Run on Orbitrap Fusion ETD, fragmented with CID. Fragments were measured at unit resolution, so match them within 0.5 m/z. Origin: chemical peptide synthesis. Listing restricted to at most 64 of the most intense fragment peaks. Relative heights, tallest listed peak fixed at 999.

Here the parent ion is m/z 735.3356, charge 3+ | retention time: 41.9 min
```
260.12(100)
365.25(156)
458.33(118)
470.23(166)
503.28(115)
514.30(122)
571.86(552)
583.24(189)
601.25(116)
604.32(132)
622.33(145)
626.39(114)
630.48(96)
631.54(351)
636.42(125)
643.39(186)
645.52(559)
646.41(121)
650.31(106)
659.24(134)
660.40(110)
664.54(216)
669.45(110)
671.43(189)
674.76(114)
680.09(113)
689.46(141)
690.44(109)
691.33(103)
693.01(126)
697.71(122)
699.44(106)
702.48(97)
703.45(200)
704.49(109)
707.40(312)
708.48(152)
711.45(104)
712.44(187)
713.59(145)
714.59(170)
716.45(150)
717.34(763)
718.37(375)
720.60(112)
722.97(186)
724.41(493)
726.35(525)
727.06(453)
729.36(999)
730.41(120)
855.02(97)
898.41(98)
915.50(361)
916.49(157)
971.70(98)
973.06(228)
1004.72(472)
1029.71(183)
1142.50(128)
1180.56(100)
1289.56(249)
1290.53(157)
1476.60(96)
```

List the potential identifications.
PVVC[+57.0215]SHFAEDFWPEQDIK
Probability correct: 0.90

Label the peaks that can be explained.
{"260.12": "y2", "503.28": "y4", "729.36": "y6", "365.25": "y6(2+)", "915.50": "y7", "458.33": "y7(2+)", "689.46": "y11(2+)", "1004.72": "y16(2+)", "898.41": "b8", "514.30": "b9(2+)", "1142.50": "b10", "571.86": "b10(2+)", "1289.56": "b11", "645.52": "b11(2+)", "973.06": "b16(2+)", "1029.71": "b17(2+)", "711.45": "y6-H2O", "712.44": "y6-NH3", "636.42": "b11-H2O(2+)", "730.41": "y6 13C", "916.49": "y7 13C", "1290.53": "b11 13C"}

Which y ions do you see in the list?
y2, y4, y6, y7, y11 and y16.

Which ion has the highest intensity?
The ion y6 accounts for m/z 729.36: the last 6 residues (PEQDIK), charge 1+.

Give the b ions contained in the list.
b8, b9, b10, b11, b16 and b17.

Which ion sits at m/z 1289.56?
mz=1289.56; ion=b11; description=the first 11 residues (PVVCSHFAEDF), charge 1+